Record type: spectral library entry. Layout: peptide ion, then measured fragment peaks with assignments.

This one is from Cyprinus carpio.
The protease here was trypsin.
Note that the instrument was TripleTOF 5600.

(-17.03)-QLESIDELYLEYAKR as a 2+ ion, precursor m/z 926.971
129.101 11
136.076 6 imm(Y)
197.127 8 a2
217.081 9 ES internal
225.124 19 b2
229.118 10 ID internal
243.131 6
245.075 6 DE internal
286.137 8
317.212 7
323.167 6
354.165 16 b3
358.163 8 IDE internal
374.263 9
423.187 29 b4-H2O
430.301 9
441.195 23 b4
445.186 15
508.274 19
536.257 28
537.316 26 y4
554.289 6 b5
602.349 6
633.303 6
649.346 9
666.314 9
666.361 12 y5
669.297 13 b6
699.369 6
715.397 6
717.382 6
764.406 6
769.388 7
779.444 45 y6
798.352 23 b7
799.417 6
844.487 13
881.964 6
915.516 11
920.816 7
921.183 6
924.030 7
942.503 53 y7
942.588 6
1016.504 6
1016.591 13
1023.516 8
1055.579 51 y8
1074.094 6
1119.619 6
1129.653 11
1146.544 6
1166.606 7 y9-H2O
1184.612 26 y9
1184.715 6
1219.633 11
1242.742 8
1281.644 9 y10-H2O
1281.700 4
1282.616 6 y10-NH3
1299.660 100 y10
1357.766 6
1422.735 6
1499.793 9 y12
Estimated probability: 99%

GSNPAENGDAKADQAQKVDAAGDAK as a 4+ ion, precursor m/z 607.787
115.051 5
117.067 6 a2
129.101 34 y1-H2O
141.102 16 PA-CO internal
145.061 7 b2
147.113 14 y1
169.096 14 PA internal
218.149 59 y2
241.091 8 b3-H2O
259.103 5 b3
298.142 16 PAE internal
315.132 11 AEN internal
386.170 6 ADQA internal
390.200 14 y4
410.170 11 b5-NH3
412.185 8 NPAE internal
461.235 18 y5
497.217 6
514.269 9 y6-H2O
529.616 12 y16+++
532.273 35 y6
563.265 15
584.231 18 PAENGD internal
601.312 11 y12++
645.813 9
647.299 72 y7
691.665 19 y21+++
694.341 22 y14++
718.337 14
746.369 67 y8
757.340 6
758.395 7 y15++
785.377 6
856.434 14
874.463 29 y9
892.895 5
906.343 6
928.426 11
969.419 11
984.497 9 y10-H2O
1001.474 14 y20++
1002.513 12 y10
1073.561 14 y11
1168.505 4
1170.554 3
1201.621 6 y12
1296.594 2
1316.658 6 y13
1387.676 4 y14
1586.810 12 y16
1758.861 11 y18
1872.896 9 y19
1952.892 16
2001.953 13 y20
2072.985 8 y21
2170.039 100 y22
Estimated probability: 99%

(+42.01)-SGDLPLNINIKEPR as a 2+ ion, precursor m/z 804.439
129.100 13
136.073 8
183.150 8
195.097 5
201.123 5
211.126 8
240.136 8
270.114 5
272.173 37 y2
302.096 29 b3
325.195 15
358.161 8
371.165 10
387.197 8
414.196 5
415.179 8 b4
437.250 5
483.258 11
506.281 5
529.315 8 y4
558.290 8
562.258 5
588.838 8 y10-NH3++
597.349 24 y10++
642.403 8 y5
644.400 8
647.358 11
653.901 18 y11++
666.298 8
753.357 8
756.437 24 y6
795.413 8
822.386 5
825.504 8
869.511 13 y7
905.499 5
920.512 8
922.543 8
966.546 11 y8-NH3
978.503 21
983.429 5
983.564 21 y8
983.635 5
1035.614 8
1096.645 13 y9
1134.526 5
1176.651 5 y10-NH3
1176.747 5
1193.548 5
1193.696 100 y10
1210.573 5
1306.785 5 y11
1327.644 5
1336.687 8 b12
1348.685 5
1391.748 5
1400.688 5
1421.636 5
1423.688 5
1762.946 3
Estimated probability: 99%